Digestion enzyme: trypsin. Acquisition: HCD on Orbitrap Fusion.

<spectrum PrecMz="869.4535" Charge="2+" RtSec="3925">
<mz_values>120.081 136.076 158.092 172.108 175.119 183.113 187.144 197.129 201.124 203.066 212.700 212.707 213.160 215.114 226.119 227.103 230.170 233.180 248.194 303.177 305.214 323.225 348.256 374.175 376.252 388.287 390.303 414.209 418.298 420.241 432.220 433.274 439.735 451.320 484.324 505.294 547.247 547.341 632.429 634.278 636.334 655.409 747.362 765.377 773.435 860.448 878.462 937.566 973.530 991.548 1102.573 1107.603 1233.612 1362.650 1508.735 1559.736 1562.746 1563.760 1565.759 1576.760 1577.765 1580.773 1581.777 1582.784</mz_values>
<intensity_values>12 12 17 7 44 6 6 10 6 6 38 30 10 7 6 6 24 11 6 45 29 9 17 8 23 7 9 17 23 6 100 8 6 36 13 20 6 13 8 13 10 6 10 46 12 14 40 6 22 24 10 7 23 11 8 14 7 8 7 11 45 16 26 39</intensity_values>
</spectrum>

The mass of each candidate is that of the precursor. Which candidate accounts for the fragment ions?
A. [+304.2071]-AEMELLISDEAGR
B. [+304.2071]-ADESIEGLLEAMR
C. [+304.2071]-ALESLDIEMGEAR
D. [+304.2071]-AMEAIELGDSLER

A, i.e. [+304.2071]-AEMELLISDEAGR. Matched b and y ions by option: 17 for A, 4 for B, 5 for C and 6 for D.

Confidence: 99%
Fragment ions:
y1: 175.12
y3: 303.18
y4: 432.22
y5: 547.25
y6: 634.28
y7: 747.36
y8: 860.45
y9: 973.53
y10: 1102.57
y11: 1233.61
y12: 1362.65
b1: 376.25
b2: 505.29
b3: 636.33
b4: 765.38
b5: 878.46
b6: 991.55
y1-NH3: 158.09
y2-NH3: 215.11
y4-H2O: 414.21
a1: 348.26
int. IS-H2O: 183.11
int. IS: 201.12
int. SD: 203.07
int. MEL: 374.18
tag ion: 305.21